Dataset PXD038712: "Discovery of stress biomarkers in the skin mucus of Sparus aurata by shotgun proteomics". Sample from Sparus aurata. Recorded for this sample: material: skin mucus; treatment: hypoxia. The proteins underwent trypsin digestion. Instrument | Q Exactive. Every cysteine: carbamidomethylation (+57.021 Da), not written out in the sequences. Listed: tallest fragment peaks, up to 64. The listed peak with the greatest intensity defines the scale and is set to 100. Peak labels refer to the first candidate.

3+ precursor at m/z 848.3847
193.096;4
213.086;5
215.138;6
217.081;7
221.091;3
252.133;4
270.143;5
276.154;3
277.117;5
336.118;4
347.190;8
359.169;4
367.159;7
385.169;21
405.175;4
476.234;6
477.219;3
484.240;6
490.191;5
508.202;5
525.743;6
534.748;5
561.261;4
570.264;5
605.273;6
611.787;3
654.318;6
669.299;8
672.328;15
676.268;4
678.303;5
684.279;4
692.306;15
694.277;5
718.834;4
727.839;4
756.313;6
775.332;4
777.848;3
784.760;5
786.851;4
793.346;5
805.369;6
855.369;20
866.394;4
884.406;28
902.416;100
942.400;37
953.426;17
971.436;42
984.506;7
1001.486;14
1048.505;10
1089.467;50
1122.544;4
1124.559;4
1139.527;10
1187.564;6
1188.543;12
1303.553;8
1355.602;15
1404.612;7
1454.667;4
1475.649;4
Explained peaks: 1089.467 y9 | 971.436 b9 | 942.400 y8 | 884.406 b8 | 385.169 internal-PATD | 855.369 y7 | 953.426 b9-H2O | 672.328 b6 | 692.306 y6 | 1355.602 b13 | 1188.543 y10 | 1139.527 b11 | 347.190 y3 | 1303.553 y11 | 669.299 b13-H2O^2+ | 217.081 internal-TD | 1404.612 y12 | 484.240 internal-PATDV | 654.318 b6-H2O | 525.743 b10-H2O^2+ | 215.138 a2 | 605.273 y5 | 805.369 y22^3+ | 476.234 y4 | 570.264 b11^2+ | 213.086 internal-PD | 270.143 internal-PAT | 534.748 b10^2+ | 678.303 b13^2+ | 786.851 y14^2+ | 866.394 b8-H2O | 561.261 b11-H2O^2+ | 1475.649 y13 | 1454.667 b14 | 718.834 b14-H2O^2+ | 727.839 b14^2+ | 252.133 internal-PAT-H2O | 477.219 b9-H2O^2+ | 777.848 y14-H2O^2+ | 276.154 y2 | 611.787 b12-H2O^2+
Peptide call: ELREGSPDSPATDVFSYSEEAEK
How sure: 0.99
Chemical formula: C108H163N27O44
Precursor error: -1.0 ppm
Matched intensity: 66%
Cleavages seen: 16 of 22
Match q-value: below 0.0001
Source protein: Proteasome 26S subunit, non-ATPase 12 (PSMD12, A0A671ULZ7)
Location: 348-370
Species: Sparus aurata
Neutral mass: 2542.132 Da